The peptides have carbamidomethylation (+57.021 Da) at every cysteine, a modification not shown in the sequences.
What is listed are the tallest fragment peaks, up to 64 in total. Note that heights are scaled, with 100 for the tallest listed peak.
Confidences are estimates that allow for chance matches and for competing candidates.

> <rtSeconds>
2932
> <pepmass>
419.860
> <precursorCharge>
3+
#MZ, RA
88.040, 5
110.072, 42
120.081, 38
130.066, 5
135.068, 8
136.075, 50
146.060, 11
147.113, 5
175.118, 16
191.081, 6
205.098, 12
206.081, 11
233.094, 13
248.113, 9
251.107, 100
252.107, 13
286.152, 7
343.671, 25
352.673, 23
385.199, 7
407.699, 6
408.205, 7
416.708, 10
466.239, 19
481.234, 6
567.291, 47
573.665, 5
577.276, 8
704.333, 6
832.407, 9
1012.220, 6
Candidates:
- DYFGAHTYQR (very strong, 99%)
Theoretical neutral mass: 1256.5574 Da
Intensity explained: 78%
Bonds covered: 5 of 9
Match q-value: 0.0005
Source protein: 6-phosphogluconate dehydrogenase, decarboxylating (gnd, A0A0H2ZLA5)
Location: 450-459
Peak assignments: {"a(1)": 88.040, "immonium H": 110.072, "immonium F": 120.081, "immonium Y": 136.075, "y(1)": 175.118, "internal-FG": 205.098, "a(2)": 251.107, "y(2)-NH3": 286.152, "y(5)-H2O²⁺": 343.671, "y(5)²⁺": 352.673, "y(7)-H2O²⁺": 407.699, "y(7)²⁺": 416.708, "y(3)": 466.239, "y(8)-H2O²⁺": 481.234, "y(4)": 567.291, "y(7)": 832.407}

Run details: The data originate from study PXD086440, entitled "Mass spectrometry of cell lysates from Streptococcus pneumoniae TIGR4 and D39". The study's record names Streptococcus pneumoniae TIGR4 and Streptococcus pneumoniae D39. Digestion was done with trypsin. What were the spectra measured on? Q Exactive HF.